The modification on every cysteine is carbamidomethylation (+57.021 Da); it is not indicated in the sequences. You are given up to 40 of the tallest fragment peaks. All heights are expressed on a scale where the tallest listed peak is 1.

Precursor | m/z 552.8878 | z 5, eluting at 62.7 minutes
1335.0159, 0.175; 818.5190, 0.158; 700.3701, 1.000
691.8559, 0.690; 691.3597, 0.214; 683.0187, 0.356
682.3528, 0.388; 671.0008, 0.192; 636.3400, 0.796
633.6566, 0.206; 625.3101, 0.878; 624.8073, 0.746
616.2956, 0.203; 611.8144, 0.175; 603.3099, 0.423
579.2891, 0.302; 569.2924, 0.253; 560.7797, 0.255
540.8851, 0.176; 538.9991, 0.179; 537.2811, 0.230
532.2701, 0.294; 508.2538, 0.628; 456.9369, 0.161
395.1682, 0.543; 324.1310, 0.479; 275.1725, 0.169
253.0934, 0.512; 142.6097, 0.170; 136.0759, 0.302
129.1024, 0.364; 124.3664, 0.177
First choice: DHAALAQERQQLQAARQELAEQQK, 0.99
Elemental formula: C114H190N40O40
Theoretical neutral mass: 2759.4063 Da
Error: -1.3 ppm
Explained intensity: 75%
Cleavages seen: 13 of 23
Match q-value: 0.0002
Organism: Trichoplusia ni
Measured neutral mass: 2759.403 Da
Order not fixed by the main ion series: D1-H2, Q7-Q10, A14-E18, E21-Q22, Q23-K24
Assigned peaks:
1335.0159, 0.175 <unassigned>; 818.5190, 0.158 <unassigned>; 700.3701, 1.000 <y12(2+)>
691.8559, 0.690 <y12-17(2+)>; 691.3597, 0.214 <y12-18(2+)>; 683.0187, 0.356 <unassigned>
682.3528, 0.388 <b18(3+)>; 671.0008, 0.192 <unassigned>; 636.3400, 0.796 <y11(2+)>
633.6566, 0.206 <unassigned>; 625.3101, 0.878 <b11(2+) 13C>; 624.8073, 0.746 <b11(2+)>
616.2956, 0.203 <b11-17(2+)>; 611.8144, 0.175 <unassigned>; 603.3099, 0.423 <y5>
579.2891, 0.302 <b6>; 569.2924, 0.253 <unassigned>; 560.7797, 0.255 <b10(2+)>
540.8851, 0.176 <unassigned>; 538.9991, 0.179 <unassigned>; 537.2811, 0.230 <unassigned>
532.2701, 0.294 <y4>; 508.2538, 0.628 <b5>; 456.9369, 0.161 <unassigned>
395.1682, 0.543 <b4>; 324.1310, 0.479 <b3>; 275.1725, 0.169 <y2>
253.0934, 0.512 <b2>; 142.6097, 0.170 <unassigned>; 136.0759, 0.302 <unassigned>
129.1024, 0.364 <y1-18>; 124.3664, 0.177 <unassigned>

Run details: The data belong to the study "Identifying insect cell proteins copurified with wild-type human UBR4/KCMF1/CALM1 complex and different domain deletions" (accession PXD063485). Taxonomy: Trichoplusia ni. Experimental condition: strain: High Five cells; material: purified recombinant human UBR4/KCMF1/CALM1 complex with copurified insect proteins; extract: HisTrap affinity and size-exclusion purification. The peptides come from proteins digested with Asp-N. These are HCD spectra acquired on Orbitrap Exploris 480.